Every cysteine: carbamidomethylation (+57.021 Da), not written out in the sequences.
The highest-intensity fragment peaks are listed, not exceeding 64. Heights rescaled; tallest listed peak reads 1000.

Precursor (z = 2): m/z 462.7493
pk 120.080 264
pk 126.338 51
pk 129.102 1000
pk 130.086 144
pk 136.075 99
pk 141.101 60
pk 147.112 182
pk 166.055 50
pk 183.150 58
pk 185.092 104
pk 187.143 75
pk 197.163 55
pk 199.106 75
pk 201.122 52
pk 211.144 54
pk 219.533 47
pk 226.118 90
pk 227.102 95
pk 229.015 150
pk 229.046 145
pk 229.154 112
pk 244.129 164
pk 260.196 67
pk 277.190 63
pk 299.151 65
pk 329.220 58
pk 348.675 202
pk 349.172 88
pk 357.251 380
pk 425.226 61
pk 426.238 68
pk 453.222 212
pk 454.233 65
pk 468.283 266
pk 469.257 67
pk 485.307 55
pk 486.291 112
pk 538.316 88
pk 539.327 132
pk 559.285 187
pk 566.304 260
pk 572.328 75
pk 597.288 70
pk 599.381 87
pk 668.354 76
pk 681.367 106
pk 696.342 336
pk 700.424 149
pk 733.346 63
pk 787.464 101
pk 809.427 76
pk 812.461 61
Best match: KDPFAHLP, probability 0.98
Modifications: none | Elemental formula: C44H65N11O11 | Share of listed intensity explained: 34% | Bond coverage: 4 of 7 | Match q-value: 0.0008 | From protein: Elongation factor 1-gamma (EEF1G, P26641) | Species: Homo sapiens | Neutral mass: 923.484 Da | Residues whose order the peaks leave open: K1-D2, P3-A5
Peak annotations:
120.080  imm. F
211.144  y2-H2O
226.118  b2-H2O
227.102  b2-NH3
229.154  y2
244.129  b2
348.675  b6^2+
453.222  int(PFAH)
454.233  precursor-NH3^2+
469.257  int(FAHL)
559.285  b5
566.304  int(PFAHL)
681.367  y6
696.342  b6
809.427  b7
Looks chimeric with: KIKDLSTIEPLK, charge 3, m/z 462.28; its peaks: y1 147.112, y2 260.196, y3 357.251, b4 485.307, y4 486.291, y6 700.424

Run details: The sample was sourced from Homo sapiens. Experimental condition: material: frontal cortex; clinical group: Alzheimer's disease. Proteolytic enzyme: Lys-N. Data were collected with HCD fragmentation on Orbitrap Eclipse.